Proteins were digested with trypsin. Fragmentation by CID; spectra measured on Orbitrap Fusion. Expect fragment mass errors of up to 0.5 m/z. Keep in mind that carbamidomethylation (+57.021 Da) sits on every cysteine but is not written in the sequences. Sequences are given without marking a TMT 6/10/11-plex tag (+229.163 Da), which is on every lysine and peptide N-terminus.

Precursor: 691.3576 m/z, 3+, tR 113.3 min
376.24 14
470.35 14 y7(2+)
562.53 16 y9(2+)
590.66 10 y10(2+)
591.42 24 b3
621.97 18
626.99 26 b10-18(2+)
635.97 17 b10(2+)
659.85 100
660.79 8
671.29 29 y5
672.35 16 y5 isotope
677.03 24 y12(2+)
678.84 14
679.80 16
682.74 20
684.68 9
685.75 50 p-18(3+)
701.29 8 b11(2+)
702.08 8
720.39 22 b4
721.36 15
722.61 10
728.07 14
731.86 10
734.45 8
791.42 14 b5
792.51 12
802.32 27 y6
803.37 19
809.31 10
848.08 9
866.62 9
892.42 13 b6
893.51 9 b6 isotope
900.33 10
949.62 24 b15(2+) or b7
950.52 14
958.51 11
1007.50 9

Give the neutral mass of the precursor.
Taking the proton mass 1.00728 off the m/z and then multiplying by 3 gives 2071.051 Da.

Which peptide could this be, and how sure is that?
LTFEATGPSHMSFYVR - 90%